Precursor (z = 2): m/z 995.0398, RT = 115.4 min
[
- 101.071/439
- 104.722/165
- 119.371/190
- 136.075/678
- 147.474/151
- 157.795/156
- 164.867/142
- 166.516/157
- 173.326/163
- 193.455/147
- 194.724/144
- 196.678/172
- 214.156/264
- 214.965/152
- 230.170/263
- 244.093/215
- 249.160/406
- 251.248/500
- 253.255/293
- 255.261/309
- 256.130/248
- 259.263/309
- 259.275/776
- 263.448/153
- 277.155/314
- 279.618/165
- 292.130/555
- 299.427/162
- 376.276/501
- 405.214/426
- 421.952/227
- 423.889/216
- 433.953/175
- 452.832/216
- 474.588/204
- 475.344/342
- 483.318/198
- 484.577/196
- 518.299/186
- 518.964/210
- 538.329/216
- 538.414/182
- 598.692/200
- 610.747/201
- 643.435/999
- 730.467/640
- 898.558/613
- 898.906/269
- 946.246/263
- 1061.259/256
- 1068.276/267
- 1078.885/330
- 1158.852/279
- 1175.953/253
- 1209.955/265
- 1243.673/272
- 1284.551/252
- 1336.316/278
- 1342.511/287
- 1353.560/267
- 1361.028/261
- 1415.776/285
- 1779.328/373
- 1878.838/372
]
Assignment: IYQLLDQGC(cam)PASPAVK(tmt)
P(correct): 99%
Chemical formula: C86[13C]4H146N21[15N]O26S
Matched intensity: 34%
Bonds covered: 9 of 15
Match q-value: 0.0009
Organism: Mytilus galloprovincialis
Neutral mass: 1988.065 Da
Residues whose order the peaks leave open: I1-Y2, L5-D6, Q7-C9, P10-A11, P13-A14
Annotated peaks:
| m/z | ion |
|---|---|
| 376.276 | y1 |
| 475.344 | y2 |
| 643.435 | y4 |
| 730.467 | y5 |
| 898.558 | y7 |
| 1243.673 | y10 |
| 277.155 | b2 |
| 405.214 | b3 |
| 518.299 | b4 |
| 249.160 | a2 |
| 256.130 | PAS internal |
| 101.071 | immonium Q |
| 136.075 | immonium Y |
| 230.170 | cleaved tag |

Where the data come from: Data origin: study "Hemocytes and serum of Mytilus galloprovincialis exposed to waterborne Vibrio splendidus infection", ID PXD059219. Source organism: Mytilus galloprovincialis. The sample was digested using trypsin. The measurements were made on LTQ Orbitrap Elite.